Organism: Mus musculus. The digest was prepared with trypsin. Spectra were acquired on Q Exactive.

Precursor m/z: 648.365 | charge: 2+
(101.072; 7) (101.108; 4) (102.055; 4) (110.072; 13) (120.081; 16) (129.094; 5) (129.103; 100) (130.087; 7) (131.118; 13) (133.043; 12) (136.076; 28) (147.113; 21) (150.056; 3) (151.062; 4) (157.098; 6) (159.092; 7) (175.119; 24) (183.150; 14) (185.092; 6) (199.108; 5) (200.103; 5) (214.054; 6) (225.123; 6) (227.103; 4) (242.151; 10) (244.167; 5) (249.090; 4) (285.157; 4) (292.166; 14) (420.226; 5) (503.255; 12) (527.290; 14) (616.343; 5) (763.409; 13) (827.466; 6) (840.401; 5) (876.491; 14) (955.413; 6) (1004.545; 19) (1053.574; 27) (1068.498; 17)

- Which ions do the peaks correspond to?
  - 175.12: y1 +R
- 503.26: y5
- 616.34: y6 +L
- 763.41: y7 +F
- 876.49: y8 +I
- 1004.55: y9 +Q
- 292.17: b2 +YK
- 420.23: b3 +Q
- 101.07: immonium Q
- 101.11: immonium K
- 120.08: immonium F
- 136.08: immonium Y

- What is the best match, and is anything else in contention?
  #1 YKQIFLGGVDR | very high, 99%

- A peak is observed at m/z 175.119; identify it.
  The peak at m/z 175.119 is y1: the last residue (R), charge 1+.